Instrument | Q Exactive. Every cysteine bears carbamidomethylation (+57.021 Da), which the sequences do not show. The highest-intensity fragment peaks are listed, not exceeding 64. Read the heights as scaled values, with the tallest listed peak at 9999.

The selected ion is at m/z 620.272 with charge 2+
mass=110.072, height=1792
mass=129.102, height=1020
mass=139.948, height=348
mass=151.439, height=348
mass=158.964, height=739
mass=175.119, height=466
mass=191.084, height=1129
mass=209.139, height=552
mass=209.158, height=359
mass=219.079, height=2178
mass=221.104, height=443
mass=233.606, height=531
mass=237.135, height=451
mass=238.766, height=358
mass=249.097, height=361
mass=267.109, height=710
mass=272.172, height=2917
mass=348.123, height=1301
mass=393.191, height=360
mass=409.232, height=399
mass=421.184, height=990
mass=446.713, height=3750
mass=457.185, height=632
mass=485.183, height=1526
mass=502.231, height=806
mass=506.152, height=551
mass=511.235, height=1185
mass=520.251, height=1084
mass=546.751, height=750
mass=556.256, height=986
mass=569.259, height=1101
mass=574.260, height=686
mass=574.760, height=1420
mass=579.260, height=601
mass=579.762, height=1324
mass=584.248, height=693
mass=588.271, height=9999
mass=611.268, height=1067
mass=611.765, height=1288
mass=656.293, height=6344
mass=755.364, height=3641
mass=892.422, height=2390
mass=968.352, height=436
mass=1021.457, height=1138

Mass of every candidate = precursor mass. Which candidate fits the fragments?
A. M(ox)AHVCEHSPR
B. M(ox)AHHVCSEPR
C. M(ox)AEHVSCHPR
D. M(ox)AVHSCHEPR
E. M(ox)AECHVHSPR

C. For the b and y ions, the match counts are 7 for A, 7 for B, 15 for C, 7 for D and 10 for E.

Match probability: 0.99
Explained peaks: y1 175.119, y2 272.172, y3 409.232, y4 569.259, y5 656.293, y6 755.364, y7 892.422, y7++ 446.713, y8 1021.457, y8++ 511.235, y9++ 546.751, b2 219.079, b3 348.123, b4 485.183, b5 584.248, y8-H2O++ 502.231, b4-CH4SO 421.184, b5-CH4SO 520.251, a2 191.084, a4 457.185, a5 556.256, precursor-CH4SO++ 588.271, precursor-H2O++ 611.268, precursor-NH3++ 611.765, internal HV-CO 209.139, internal HV 237.135, internal EH-H2O 249.097, internal EH 267.109, imm H 110.072